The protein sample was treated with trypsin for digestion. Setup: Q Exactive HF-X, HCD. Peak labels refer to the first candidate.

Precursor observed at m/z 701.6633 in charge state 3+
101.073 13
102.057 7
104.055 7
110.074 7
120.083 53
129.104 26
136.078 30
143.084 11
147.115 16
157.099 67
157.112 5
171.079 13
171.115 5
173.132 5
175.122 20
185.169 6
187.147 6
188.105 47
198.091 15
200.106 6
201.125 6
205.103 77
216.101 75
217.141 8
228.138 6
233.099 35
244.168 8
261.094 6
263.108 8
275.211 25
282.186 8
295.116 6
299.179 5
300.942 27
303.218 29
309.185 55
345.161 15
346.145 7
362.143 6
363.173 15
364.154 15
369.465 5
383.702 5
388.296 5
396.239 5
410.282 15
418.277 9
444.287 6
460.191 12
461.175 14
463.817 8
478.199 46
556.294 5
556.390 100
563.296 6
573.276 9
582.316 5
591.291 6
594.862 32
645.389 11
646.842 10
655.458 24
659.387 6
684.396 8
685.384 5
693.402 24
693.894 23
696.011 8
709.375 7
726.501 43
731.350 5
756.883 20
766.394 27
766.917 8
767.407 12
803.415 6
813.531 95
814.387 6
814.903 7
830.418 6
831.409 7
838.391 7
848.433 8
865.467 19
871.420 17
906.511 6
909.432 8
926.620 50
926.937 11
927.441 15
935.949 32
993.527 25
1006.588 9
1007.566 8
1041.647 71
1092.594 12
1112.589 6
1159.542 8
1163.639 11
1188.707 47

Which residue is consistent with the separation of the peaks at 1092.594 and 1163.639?
The observed gap, 71.045, agrees with the residue mass of alanine (A), 71.037.

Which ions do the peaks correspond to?
175.122 [y1 +R], 303.218 [y2 +K], 709.375 [y5 +YQD], 766.394 [y6 +G], 383.702 [y6++], 865.467 [y7 +V], 993.527 [y8 +Q], 1092.594 [y9 +V], 1163.639 [y10 +A], 582.316 [y10++], 646.842 [y11++ +E], 756.883 [y13++ +GY], 814.387 [y14++ +D], 871.420 [y15++ +N], 935.949 [y16++ +E], 233.099 [b2 +TM], 362.143 [b3 +E], 157.112 [y1-H2O], 848.433 [y7-NH3], 926.937 [y16-H2O++], 927.441 [y16-NH3++], 205.103 [a2], 346.145 [int. YEA-H2O], 364.154 [int. YEA], 101.073 [imm(Q)], 102.057 [imm(E)], 104.055 [imm(M)], 136.078 [imm(Y)]

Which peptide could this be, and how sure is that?
TMENDGYEAVQVGYQDKR (99%)
Likely interfering peptide: NTFDLSAVPAIKK, charge 2, m/z 702.41; its peaks: 147.115 [y1], 216.101 [b2], 275.211 [y2], 363.173 [b3], 388.296 [y3], 478.199 [b4], 556.390 [y5], 655.458 [y6], 726.501 [y7], 813.531 [y8], 926.620 [y9], 1041.647 [y10], 1188.707 [y11]